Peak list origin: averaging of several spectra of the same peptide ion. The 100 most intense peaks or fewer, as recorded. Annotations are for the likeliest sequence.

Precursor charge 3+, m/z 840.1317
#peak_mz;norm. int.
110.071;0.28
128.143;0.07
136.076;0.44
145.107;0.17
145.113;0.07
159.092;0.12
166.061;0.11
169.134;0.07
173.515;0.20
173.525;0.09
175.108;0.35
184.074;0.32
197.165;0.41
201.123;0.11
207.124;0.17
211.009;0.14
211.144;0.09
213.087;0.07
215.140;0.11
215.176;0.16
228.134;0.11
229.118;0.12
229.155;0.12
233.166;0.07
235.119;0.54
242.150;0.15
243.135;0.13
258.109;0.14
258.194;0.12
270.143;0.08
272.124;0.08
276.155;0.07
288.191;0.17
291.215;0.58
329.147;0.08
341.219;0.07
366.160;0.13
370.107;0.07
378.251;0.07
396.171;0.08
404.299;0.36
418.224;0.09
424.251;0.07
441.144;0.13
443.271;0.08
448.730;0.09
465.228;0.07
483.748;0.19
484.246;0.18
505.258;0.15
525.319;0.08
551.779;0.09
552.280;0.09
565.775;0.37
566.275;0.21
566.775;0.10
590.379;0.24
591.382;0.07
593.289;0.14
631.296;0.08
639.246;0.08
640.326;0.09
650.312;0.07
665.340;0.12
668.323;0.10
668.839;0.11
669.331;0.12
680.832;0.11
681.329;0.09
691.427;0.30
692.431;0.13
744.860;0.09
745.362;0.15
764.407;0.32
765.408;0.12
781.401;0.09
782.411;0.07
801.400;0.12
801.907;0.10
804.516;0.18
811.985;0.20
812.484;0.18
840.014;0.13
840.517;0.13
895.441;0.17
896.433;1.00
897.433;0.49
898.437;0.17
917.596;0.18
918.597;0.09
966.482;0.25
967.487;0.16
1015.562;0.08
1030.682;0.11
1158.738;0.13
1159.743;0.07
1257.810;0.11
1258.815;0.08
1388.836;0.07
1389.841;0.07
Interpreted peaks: 896.433 [b6], 291.215 [y1], 235.119 [int(PH)], 897.433 [b6 iso1], 136.076 [imm. Y], 565.775 [b8^2], 404.299 [y2], 691.427 [y4], 110.071 [imm. H], 590.379 [y3], 566.275 [b8^2 iso1], 811.985 [y12^2], 804.516 [y5], 812.484 [y12^2 iso1], 917.596 [y6], 145.107 [cleaved tag], 898.437 [b6 iso2], 207.124 [int(PH-CO)], 745.362 [b11^2 iso1], 242.150 [int(QI)], 505.258 [b3], 593.289 [int(PHMVQ)], 366.160 [int(PHM)], 1158.738 [y8], 692.431 [y4 iso1], 258.194 [b1], 801.400 [b12^2], 229.118 [int(LD)], 159.092 [imm. W], 1030.682 [y7], 215.140 [int(LT)], 1257.810 [y9], 201.123 [int(LD-CO)], 228.134 [int(VQ)], 680.832 [b10^2], 801.907 [b12^2 iso1], 668.323 [b4], 566.775 [b8^2 iso2], 744.860 [b11^2], 681.329 [b10^2 iso1], 640.326 [a4], 781.401 [b5], 418.224 [b2], 918.597 [y6 iso1], 1258.815 [y9 iso1], 631.296 [b9^2], 591.382 [y3 iso1], 465.228 [int(PHMV)], 1388.836 [y10], 782.411 [b5 iso1], 213.087 [int(DP)], 341.219 [int(VQI)], 650.312 [b4-H2O], 1159.743 [y8 iso1], 1389.841 [y10 iso1]
Peptide: (itraq4)-IC(cam)SYLDPHMVQIILTWLK(itraq4) - 0.99
Elemental formula: C112[13C]6H188N26[15N]2O28S2
Calculated monoisotopic mass: 2517.3731 Da
Share of listed intensity explained: 62%
Order not shown by the fragments: P7-H8

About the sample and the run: This sample is of Plasmodium falciparum origin. The method of fragmentation was HCD.